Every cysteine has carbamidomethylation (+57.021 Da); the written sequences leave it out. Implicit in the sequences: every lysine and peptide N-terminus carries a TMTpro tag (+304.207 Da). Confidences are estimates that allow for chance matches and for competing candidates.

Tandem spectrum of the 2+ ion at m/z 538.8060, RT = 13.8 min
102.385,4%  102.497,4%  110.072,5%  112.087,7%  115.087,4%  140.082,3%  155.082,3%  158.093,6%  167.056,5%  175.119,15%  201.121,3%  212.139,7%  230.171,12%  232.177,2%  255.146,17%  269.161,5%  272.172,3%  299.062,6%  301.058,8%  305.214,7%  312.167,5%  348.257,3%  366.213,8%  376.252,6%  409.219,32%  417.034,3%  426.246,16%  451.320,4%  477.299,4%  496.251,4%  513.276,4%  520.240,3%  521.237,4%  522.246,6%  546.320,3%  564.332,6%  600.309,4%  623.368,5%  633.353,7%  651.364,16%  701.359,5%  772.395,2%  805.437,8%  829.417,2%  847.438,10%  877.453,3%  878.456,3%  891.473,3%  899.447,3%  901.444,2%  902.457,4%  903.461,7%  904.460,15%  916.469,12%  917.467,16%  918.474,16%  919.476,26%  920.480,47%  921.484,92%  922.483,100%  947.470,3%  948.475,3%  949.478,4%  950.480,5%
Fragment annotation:
175.119 y1
272.172 y2
426.246 y4
513.276 y5
600.309 y6
701.359 y7
376.252 b1
477.299 b2
564.332 b3
651.364 b4
805.437 b6
158.093 y1-17
255.146 y2-17
312.167 y3-17
409.219 y4-17
496.251 y5-17
546.320 b3-18
633.353 b4-18
348.257 a1
623.368 a4
112.087 Imm-R-17
305.214 cleaved tag
Proposed peptide: ATSSPGPR
Confidence in the match: firm
Theoretical neutral mass: 1075.5947 Da
Error: +2.6 ppm
Cleavages seen: 6 of 7
Measured neutral mass: 1075.597 Da

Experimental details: The sample was taken from Arabidopsis thaliana. Recorded for this sample: material: seedlings; medium: MS solid medium. Peptides were generated by digestion with trypsin. The peptide ions were fragmented by HCD; the mass spectrometer was Q Exactive HF.